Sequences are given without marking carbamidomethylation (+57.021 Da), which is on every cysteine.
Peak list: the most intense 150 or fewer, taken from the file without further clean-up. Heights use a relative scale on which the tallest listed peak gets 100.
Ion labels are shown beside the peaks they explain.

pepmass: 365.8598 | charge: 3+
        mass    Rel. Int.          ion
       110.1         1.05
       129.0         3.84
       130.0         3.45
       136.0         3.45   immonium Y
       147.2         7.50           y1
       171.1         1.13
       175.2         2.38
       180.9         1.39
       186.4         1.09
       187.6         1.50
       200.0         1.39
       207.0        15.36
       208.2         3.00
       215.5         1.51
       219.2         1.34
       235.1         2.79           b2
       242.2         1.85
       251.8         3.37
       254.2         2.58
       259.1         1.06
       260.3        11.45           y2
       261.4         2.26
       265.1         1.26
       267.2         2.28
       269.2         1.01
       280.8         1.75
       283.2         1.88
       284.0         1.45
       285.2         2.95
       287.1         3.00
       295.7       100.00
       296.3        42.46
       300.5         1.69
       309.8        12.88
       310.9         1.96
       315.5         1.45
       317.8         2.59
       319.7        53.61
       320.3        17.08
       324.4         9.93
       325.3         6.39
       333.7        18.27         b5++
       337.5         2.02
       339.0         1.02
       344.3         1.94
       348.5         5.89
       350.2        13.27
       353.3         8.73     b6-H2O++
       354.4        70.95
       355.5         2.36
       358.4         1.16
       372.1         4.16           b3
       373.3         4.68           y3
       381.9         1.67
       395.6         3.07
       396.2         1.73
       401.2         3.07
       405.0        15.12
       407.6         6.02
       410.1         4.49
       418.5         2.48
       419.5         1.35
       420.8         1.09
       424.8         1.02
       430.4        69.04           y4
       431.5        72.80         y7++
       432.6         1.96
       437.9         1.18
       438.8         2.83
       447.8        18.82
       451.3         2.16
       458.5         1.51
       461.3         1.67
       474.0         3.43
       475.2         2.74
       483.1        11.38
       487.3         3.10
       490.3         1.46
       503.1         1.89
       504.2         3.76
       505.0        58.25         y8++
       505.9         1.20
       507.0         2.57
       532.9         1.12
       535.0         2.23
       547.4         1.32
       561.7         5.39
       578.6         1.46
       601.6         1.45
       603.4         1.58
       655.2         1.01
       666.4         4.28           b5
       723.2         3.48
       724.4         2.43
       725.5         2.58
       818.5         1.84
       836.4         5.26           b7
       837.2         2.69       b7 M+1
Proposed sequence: SFHYMGLLK
P(correct): 99%
Formula: C52H78N12O12S
Calculated mass: 1094.5583 Da
Matched intensity: 34%
Neutral mass: 1094.558 Da
Order not shown by the fragments: Y4-M5

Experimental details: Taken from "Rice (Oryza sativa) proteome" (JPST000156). Species: Oryza sativa. Tryptic digests of cultured rice cell proteins, optionally fractionated by SCX or IEF; nanoLC-MS/MS on an LTQ Orbitrap hybrid ion trap-orbitrap. The sample: material: undifferentiated cultured cells; extract: tryptic digest. Enzyme used for proteolysis: trypsin. The experiment used LTQ Orbitrap as its mass spectrometer. Fragments were measured at unit resolution, so match them within 0.5 m/z.